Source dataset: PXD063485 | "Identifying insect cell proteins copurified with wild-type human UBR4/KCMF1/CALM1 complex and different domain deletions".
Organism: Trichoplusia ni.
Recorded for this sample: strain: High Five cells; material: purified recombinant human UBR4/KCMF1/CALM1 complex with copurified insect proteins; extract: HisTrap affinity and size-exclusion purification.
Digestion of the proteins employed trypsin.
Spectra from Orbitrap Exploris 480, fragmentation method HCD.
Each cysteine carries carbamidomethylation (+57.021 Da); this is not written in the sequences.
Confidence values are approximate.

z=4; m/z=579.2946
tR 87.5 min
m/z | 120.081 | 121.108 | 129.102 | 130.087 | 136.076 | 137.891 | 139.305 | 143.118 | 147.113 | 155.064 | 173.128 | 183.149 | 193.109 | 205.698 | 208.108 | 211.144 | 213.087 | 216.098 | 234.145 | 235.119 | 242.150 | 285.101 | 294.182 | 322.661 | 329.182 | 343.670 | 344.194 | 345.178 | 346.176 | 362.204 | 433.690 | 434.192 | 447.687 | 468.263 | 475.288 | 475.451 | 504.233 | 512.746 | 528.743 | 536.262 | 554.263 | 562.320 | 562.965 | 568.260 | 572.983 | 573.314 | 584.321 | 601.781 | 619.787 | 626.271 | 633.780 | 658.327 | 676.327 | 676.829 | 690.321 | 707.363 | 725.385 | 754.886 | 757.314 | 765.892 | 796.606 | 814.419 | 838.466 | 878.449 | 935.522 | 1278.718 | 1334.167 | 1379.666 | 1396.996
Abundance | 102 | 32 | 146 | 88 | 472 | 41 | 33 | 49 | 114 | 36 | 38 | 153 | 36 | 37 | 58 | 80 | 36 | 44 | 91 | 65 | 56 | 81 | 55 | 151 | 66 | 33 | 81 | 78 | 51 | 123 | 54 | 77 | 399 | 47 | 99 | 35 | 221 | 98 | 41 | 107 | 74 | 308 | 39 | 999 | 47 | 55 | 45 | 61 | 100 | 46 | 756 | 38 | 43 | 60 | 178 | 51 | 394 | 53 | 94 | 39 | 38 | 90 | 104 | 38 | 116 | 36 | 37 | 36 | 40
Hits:
* HM[Oxidation]LNNMHIQMLPLYSIQSK - 99%
Formula: C101H164N28O28S3 | Calculated mass: 2313.1432 Da | Precursor error: +2.6 ppm | Bonds covered: 15 of 18 | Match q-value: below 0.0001 | Species: Trichoplusia ni
Annotation:
- 147.113: y1
- 234.145: y2
- 362.204: y3
- 475.288: y4
- 562.320: y5
- 725.385: y6
- 838.466: y7
- 935.522: y8
- 468.263: y8(2+)
- 285.101: b2
- 626.271: b5
- 757.314: b6
- 447.687: b7(2+)
- 504.233: b8(2+)
- 568.260: b9(2+)
- 633.780: b10(2+)
- 690.321: b11(2+)
- 129.102: y1-18
- 130.087: y1-17
- 344.194: y3-18
- 345.178: y3-17
- 183.149: LP-28 internal
- 211.144: LP internal
- 216.098: QS internal
- 242.150: IQ internal
- 329.182: SIQ internal
- 136.076: Y immonium